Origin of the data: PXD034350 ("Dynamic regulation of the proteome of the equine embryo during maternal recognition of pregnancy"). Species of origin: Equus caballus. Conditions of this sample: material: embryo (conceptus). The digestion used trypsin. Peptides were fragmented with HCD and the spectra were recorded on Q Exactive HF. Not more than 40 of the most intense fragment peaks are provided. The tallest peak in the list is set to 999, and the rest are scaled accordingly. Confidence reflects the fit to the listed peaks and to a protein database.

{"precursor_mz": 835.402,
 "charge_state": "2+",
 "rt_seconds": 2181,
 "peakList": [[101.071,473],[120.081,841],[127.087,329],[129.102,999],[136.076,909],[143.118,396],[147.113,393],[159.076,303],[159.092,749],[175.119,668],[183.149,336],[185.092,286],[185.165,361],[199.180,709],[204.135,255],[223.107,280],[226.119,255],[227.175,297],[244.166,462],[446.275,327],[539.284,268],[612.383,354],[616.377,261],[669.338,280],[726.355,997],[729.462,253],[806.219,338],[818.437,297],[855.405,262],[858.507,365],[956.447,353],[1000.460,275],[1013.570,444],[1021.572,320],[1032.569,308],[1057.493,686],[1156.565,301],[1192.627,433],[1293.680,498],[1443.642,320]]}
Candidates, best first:
- LLDGDVTTE[Carbamidomethyl]PSYFR [about even, 55%]
Neutral mass: 1668.789 Da
Matched peaks: 120.081 (immonium F), 136.076 (immonium Y), 175.119 (y1), 199.180 (a2), 227.175 (b2), 669.338 (y5), 855.405 (y6), 956.447 (y7), 1057.493 (y8), 1156.565 (y9), 1443.642 (y12)